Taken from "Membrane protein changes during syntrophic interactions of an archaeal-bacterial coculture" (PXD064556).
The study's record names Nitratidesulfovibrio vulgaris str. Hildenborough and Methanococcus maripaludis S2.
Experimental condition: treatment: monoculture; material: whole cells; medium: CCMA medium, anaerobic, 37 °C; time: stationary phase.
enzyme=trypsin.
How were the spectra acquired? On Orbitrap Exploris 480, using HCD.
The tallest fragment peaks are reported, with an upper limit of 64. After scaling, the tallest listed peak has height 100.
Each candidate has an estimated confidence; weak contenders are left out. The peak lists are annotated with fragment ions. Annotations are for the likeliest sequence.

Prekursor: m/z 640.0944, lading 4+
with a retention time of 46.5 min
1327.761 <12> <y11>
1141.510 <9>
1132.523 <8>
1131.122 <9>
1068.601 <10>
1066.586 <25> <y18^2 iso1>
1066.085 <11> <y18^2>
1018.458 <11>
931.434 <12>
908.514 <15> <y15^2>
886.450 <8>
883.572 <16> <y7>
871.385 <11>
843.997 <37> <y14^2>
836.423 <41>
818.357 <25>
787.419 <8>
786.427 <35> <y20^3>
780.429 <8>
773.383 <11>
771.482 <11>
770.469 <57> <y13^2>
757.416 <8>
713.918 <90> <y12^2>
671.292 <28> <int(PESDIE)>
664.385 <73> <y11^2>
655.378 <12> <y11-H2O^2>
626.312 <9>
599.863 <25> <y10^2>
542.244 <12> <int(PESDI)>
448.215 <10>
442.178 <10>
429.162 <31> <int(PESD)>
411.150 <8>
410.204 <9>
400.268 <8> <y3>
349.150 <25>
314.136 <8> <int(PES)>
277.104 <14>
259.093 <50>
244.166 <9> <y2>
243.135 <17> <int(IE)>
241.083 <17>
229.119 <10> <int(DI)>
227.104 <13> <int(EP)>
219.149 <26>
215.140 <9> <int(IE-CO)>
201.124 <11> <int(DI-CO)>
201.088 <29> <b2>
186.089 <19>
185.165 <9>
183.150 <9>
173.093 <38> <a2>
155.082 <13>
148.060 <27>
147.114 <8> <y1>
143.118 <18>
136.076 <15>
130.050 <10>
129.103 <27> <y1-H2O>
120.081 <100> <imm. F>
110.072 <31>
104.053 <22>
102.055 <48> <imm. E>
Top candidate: AEPESDIEFLVESDILEKLRPK
Match confidence: very high
Precursor error: +6.3 ppm; Bond coverage: 12 of 21; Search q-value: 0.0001; Taxon: Methanococcus maripaludis; Precursor neutral mass: 2556.348 Da; Residues the ladder does not order: A1-E2, P3-E4, S5-I7, S13-I15, L16-L19